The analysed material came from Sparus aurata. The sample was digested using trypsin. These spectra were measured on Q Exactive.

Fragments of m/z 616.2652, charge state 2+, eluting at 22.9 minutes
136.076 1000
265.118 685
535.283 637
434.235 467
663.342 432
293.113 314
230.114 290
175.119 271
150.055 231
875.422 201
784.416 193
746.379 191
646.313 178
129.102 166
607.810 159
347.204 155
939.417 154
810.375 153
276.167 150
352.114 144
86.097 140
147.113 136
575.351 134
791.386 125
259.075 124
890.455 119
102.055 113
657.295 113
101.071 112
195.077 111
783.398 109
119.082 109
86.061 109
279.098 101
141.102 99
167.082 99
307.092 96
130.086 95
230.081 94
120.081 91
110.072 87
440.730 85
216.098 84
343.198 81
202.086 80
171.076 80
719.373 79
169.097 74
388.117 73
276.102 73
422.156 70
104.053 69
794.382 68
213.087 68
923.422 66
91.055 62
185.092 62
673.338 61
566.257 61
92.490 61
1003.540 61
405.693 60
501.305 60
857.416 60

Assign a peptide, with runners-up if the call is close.
YEEM[+15.9949]QTSATR (confidence 0.99)

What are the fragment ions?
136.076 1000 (Y immonium)
265.118 685 (a2)
535.283 637 (y5)
434.235 467 (y4)
663.342 432 (y6)
293.113 314 (b2)
230.114 290 (int. QT)
175.119 271 (y1)
150.055 231 (?)
875.422 201 (y8-CH4SO)
784.416 193 (?)
746.379 191 (y7-CH4SO)
646.313 178 (y6-NH3)
129.102 166 (?)
607.810 159 (?)
347.204 155 (y3)
939.417 154 (y8)
810.375 153 (y7)
276.167 150 (y2)
352.114 144 (?)
86.097 140 (?)
147.113 136 (?)
575.351 134 (?)
791.386 125 (?)
259.075 124 (?)
890.455 119 (?)
102.055 113 (E immonium)
657.295 113 (?)
101.071 112 (Q immonium)
195.077 111 (?)
783.398 109 (?)
119.082 109 (?)
86.061 109 (?)
279.098 101 (?)
141.102 99 (?)
167.082 99 (?)
307.092 96 (?)
130.086 95 (?)
230.081 94 (?)
120.081 91 (?)
110.072 87 (?)
440.730 85 (?)
216.098 84 (?)
343.198 81 (?)
202.086 80 (?)
171.076 80 (?)
719.373 79 (?)
169.097 74 (?)
388.117 73 (?)
276.102 73 (int. M[+15.9949]Q)
422.156 70 (b3)
104.053 69 (M immonium)
794.382 68 (?)
213.087 68 (?)
923.422 66 (?)
91.055 62 (?)
185.092 62 (?)
673.338 61 (?)
566.257 61 (?)
92.490 61 (?)
1003.540 61 (?)
405.693 60 (y7++)
501.305 60 (?)
857.416 60 (?)

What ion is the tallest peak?
You are looking at Y immonium at m/z 136.076, which corresponds to the immonium ion of tyrosine.

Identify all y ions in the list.
y1, y2, y3, y4, y5, y6, y7 and y8.